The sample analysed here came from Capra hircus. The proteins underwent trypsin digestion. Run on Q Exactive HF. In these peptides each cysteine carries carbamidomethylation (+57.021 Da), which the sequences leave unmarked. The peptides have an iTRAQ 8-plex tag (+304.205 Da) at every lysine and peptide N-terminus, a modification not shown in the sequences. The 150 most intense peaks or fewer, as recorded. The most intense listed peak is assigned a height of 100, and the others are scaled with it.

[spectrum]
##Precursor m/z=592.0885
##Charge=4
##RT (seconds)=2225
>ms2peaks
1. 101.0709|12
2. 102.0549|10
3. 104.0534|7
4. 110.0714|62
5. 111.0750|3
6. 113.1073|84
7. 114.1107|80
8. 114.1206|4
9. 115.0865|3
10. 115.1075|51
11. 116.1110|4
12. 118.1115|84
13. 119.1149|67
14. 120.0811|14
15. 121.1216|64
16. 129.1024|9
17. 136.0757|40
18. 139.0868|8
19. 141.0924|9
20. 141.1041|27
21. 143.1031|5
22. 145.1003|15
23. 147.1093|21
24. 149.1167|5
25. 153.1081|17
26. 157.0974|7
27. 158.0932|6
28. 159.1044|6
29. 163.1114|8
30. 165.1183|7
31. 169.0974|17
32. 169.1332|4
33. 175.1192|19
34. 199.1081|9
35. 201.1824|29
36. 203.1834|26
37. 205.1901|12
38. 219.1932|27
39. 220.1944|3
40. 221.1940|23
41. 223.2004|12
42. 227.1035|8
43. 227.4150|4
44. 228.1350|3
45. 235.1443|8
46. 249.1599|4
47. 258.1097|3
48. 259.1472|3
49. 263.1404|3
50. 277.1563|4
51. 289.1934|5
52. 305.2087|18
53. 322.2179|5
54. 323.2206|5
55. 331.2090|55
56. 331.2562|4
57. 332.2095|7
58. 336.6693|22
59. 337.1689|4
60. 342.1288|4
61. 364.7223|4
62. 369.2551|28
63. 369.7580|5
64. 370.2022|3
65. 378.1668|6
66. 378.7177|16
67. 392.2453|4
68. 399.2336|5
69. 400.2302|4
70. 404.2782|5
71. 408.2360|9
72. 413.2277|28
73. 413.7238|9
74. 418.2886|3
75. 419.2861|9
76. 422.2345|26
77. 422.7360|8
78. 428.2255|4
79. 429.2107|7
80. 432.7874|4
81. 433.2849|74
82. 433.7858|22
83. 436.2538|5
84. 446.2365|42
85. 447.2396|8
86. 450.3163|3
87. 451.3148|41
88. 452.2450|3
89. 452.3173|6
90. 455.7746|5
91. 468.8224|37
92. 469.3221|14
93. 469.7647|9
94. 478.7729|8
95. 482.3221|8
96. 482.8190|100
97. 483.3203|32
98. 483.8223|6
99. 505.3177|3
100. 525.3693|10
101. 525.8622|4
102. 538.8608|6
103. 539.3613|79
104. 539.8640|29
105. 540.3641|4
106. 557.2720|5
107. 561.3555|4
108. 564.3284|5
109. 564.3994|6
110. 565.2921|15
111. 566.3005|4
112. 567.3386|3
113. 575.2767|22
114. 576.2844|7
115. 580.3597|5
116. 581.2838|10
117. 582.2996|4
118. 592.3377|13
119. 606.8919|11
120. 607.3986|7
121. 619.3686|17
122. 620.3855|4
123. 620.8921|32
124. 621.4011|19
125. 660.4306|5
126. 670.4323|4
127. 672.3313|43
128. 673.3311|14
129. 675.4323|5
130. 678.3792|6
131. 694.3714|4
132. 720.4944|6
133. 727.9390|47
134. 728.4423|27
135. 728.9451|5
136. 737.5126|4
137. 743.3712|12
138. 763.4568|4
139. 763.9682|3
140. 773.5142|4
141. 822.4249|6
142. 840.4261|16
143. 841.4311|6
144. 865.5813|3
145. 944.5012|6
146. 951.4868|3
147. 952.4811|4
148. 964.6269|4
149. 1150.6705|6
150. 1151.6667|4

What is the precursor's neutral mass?
M = (m/z − 1.00728) × 4 = 2364.325 Da.

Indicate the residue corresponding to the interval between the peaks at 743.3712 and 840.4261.
For a gap of 97.0549, the match is proline (P), with residue mass 97.0528.

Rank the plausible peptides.
KQVIYVDAPAPEN(+0.98)GVR
Match probability: 0.99
Other contenders: none in contention

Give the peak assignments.
imm(Q) (101.0709); imm(E) (102.0549); tag reporter (113.1073); tag reporter (114.1107); tag reporter (114.1206); tag reporter (115.1075); tag reporter (116.1110); tag reporter (118.1115); tag reporter (119.1149); tag reporter (121.1216); int GV-CO (129.1024); imm(Y) (136.0757); int GV (157.0974); y1-NH3 (158.0932); int AP (169.0974); y1 (175.1192); int PE-CO (199.1081); int PE (227.1035); int QV (228.1350); int YV-CO (235.1443); int IY-CO (249.1599); int YV (263.1404); int IY (277.1563); y3 (331.2090); y3 isotope (332.2095); y6(2+) (336.6693); y6(2+) isotope (337.1689); int PEN(+0.98) (342.1288); b1(2+) (369.2551); b1(2+) isotope (369.7580); int YVD (378.1668); y4-H2O (428.2255); y4-NH3 (429.2107); b2(2+) (433.2849); b2(2+) isotope (433.7858); y4 (446.2365); y4 isotope (447.2396); b3(2+) (482.8190); b3(2+) isotope (483.3203); b3(2+) 2nd isotope (483.8223); b4(2+) (539.3613); b4(2+) isotope (539.8640); b4(2+) 2nd isotope (540.3641); y5-H2O (557.2720); y5 (575.2767); y5 isotope (576.2844); b5(2+) (620.8921); b6(2+) (670.4323); y6 (672.3313); y6 isotope (673.3311); b7(2+) (727.9390); b7(2+) isotope (728.4423); b7(2+) 2nd isotope (728.9451); b1 (737.5126); y7 (743.3712); b8(2+) (763.4568); y8-H2O (822.4249); y8 (840.4261); y8 isotope (841.4311); b2 (865.5813); b3 (964.6269)

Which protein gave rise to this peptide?
Laminin subunit alpha 1 (A0A8C2SC69), residues 1228 to 1243 (not unique: other genes encoding it, 1).

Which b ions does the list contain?
b1, b2, b3, b4, b5, b6, b7 and b8.

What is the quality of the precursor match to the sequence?
By calculation the m/z is 592.0888, which means an error of -0.6 ppm.